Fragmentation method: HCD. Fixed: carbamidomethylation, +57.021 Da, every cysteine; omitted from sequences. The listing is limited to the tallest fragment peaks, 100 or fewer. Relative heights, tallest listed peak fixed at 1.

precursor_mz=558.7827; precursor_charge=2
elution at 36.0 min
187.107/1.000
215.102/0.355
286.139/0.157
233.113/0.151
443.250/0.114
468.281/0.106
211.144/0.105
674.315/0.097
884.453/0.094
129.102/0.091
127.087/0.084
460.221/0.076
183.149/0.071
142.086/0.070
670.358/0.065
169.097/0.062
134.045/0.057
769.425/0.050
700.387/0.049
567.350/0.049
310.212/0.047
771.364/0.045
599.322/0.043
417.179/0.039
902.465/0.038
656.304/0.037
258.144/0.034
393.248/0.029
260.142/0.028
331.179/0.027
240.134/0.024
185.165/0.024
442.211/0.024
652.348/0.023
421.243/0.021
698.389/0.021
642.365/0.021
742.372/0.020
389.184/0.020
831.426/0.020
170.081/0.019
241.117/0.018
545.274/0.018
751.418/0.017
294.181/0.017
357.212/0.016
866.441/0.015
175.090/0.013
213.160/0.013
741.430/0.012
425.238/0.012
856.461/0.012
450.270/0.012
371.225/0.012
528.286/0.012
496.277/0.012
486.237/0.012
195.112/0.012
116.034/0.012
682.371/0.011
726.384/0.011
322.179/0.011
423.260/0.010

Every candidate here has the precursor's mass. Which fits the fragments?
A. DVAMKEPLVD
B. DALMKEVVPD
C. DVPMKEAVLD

It's A: DVAMKEPLVD.

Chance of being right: 0.99
Peaks accounted for: {"a2": 187.107, "b2": 215.102, "b3": 286.139, "y2": 233.113, "y4": 443.250, "internal KEPL": 468.281, "internal PL": 211.144, "b6": 674.315, "b8": 884.453, "internal AMKE": 460.221, "internal PL-CO": 183.149, "y1": 134.045, "y6": 700.387, "internal PLV": 310.212, "b7": 771.364, "b4": 417.179, "y8": 902.465, "b6-H2O": 656.304, "a3": 258.144, "internal MK": 260.142, "internal AMK": 331.179, "internal LV-CO": 185.165, "a4": 389.184, "y7": 831.426, "b5": 545.274, "b8-H2O": 866.441, "internal LV": 213.160, "y4-H2O": 425.238, "a8": 856.461, "internal MKEP": 486.237, "y1-H2O": 116.034, "y6-H2O": 682.371}